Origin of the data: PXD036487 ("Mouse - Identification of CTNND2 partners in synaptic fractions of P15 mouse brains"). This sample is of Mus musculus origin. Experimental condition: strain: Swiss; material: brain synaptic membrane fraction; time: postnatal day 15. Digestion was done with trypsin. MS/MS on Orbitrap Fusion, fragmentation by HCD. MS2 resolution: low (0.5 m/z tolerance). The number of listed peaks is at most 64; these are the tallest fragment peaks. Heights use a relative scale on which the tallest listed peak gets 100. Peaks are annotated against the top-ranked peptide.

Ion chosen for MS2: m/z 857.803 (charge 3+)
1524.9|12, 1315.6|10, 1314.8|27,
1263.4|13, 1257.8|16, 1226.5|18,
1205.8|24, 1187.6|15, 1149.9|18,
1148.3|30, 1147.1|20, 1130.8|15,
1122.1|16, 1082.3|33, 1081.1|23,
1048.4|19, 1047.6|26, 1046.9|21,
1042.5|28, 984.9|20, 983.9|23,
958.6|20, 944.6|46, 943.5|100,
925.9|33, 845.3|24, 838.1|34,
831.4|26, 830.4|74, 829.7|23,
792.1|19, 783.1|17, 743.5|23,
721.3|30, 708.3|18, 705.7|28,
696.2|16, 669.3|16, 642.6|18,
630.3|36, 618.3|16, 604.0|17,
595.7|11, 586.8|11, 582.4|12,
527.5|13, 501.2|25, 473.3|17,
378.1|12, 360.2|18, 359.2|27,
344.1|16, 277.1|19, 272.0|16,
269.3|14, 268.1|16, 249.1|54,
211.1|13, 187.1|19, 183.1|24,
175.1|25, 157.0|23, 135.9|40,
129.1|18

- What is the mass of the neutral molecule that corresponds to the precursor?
  First m/z − 1.00728, then × 3: 2570.387 Da.

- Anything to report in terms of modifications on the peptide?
  No modifications to list.

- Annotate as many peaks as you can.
  175.1 y1 +R; 272.0 y2 +P; 359.2 y3 +S; 501.2 y5 +AA; 630.3 y6 +E; 830.4 y8 +SI; 943.5 y9 +I; 1042.5 y10 +V; 1524.9 y15; 1148.3 y22^2; 277.1 b2 +YI; 378.1 b3 +T; 1047.6 b9; 708.3 b13^2; 157.0 y1-H2O; 473.3 b4-H2O; 249.1 a2; 1257.8 b11 or y12; 1314.8 b12 or y13; 135.9 immonium Y; 831.4 y8 M+1; 944.6 y9 M+1; 1048.4 b9 M+1

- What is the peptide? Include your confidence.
  #1 YITILKEGEPIGTNVISIEAASPR (confident)

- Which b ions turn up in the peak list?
  b2, b3, b9 and b13.